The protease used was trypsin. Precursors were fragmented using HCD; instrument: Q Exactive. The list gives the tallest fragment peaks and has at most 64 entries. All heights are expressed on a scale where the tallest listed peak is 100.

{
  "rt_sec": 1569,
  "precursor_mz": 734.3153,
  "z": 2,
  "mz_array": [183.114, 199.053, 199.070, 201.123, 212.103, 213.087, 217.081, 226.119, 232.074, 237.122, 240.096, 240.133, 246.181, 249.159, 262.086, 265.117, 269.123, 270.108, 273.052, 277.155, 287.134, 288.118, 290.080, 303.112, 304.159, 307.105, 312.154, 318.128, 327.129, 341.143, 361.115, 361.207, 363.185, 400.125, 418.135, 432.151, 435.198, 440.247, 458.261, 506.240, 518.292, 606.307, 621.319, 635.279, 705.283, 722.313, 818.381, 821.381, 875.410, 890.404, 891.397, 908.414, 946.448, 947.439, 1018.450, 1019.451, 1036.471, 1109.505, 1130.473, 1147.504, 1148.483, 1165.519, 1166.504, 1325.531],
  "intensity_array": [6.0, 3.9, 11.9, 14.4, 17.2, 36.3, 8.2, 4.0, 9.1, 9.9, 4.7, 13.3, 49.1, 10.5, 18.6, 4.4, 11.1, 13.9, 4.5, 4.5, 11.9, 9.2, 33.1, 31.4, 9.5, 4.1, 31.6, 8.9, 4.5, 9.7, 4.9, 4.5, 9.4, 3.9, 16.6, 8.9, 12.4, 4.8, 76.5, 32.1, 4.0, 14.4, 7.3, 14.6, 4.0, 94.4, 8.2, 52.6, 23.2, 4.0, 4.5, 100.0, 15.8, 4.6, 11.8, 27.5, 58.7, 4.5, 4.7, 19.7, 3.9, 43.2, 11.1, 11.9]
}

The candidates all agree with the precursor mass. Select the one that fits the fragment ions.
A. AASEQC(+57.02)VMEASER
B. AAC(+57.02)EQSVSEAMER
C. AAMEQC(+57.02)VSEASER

Best fit: B
Matches (b and y ions) = 4 for A, 12 for B and 2 for C.

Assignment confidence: very strong
Matched peaks: int SE-H2O = 199.070 | int SE = 217.081 | int AC(+57.02) = 232.074 | int C(+57.02)E-CO = 262.086 | int SEA-H2O = 270.108 | y2-NH3 = 287.134 | int SEA = 288.118 | int C(+57.02)E = 290.080 | b3 = 303.112 | y2 = 304.159 | int AC(+57.02)E = 361.115 | int C(+57.02)EQ-H2O = 400.125 | int C(+57.02)EQ = 418.135 | b4 = 432.151 | y3 = 435.198 | y4 = 506.240 | y5 = 635.279 | y6-NH3 = 705.283 | y6 = 722.313 | y7 = 821.381 | y8-H2O = 890.404 | y8-NH3 = 891.397 | y8 = 908.414 | y9-H2O = 1018.450 | y9-NH3 = 1019.451 | y9 = 1036.471 | y10-H2O = 1147.504 | y10-NH3 = 1148.483 | y10 = 1165.519 | y11 = 1325.531